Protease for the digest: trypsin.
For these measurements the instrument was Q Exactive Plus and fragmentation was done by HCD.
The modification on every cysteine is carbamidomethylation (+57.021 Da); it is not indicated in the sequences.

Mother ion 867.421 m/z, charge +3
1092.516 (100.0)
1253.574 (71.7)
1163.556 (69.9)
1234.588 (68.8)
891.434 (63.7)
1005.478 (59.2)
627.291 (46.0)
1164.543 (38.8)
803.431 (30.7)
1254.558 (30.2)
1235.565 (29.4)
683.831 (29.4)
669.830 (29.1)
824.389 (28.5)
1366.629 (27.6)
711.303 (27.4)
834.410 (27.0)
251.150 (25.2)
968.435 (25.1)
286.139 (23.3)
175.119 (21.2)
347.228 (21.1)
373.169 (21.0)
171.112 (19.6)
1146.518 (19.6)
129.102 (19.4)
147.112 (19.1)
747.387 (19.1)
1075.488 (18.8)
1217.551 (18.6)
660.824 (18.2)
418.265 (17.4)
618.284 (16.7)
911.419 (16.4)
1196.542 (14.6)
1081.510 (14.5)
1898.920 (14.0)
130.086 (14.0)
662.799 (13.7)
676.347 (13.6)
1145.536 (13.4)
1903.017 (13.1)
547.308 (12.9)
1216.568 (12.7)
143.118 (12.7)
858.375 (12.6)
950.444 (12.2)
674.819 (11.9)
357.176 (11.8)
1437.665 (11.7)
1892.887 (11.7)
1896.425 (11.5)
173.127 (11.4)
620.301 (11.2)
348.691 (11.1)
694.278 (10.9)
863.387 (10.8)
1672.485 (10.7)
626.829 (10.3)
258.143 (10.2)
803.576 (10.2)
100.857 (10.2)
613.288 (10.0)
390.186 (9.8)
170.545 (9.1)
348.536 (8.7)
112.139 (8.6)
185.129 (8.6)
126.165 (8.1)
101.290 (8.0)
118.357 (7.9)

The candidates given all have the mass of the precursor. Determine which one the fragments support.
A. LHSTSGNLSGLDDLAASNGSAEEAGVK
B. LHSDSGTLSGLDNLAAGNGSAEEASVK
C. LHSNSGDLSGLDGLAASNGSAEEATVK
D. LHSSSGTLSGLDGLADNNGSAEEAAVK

C; LHSNSGDLSGLDGLAASNGSAEEATVK. b and y ion matches: 3 for A, 2 for B, 21 for C and 2 for D.

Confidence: 0.99
Fragment assignments: {"y1-H2O": 129.102, "y1-NH3": 130.086, "GL-CO internal": 143.118, "y1": 147.112, "GL internal": 171.112, "LA internal": 185.129, "b2": 251.150, "LSG internal": 258.143, "GDL internal": 286.139, "y3": 347.228, "DGLA internal": 357.176, "SGDL internal": 373.169, "y4": 418.265, "y5": 547.308, "b13-H2O++": 618.284, "b13++": 627.291, "b14-H2O++": 674.819, "y6": 676.347, "b14++": 683.831, "b7-NH3": 694.278, "b7": 711.303, "y7": 747.387, "b8": 824.389, "y8": 834.410, "y9": 891.434, "b9": 911.419, "b10": 968.435, "y10": 1005.478, "y11-NH3": 1075.488, "y11": 1092.516, "y12-H2O": 1145.536, "y12-NH3": 1146.518, "y12": 1163.556, "b12": 1196.542, "y13-H2O": 1216.568, "y13-NH3": 1217.551, "y13": 1234.588, "b13-H2O": 1235.565, "b13": 1253.574}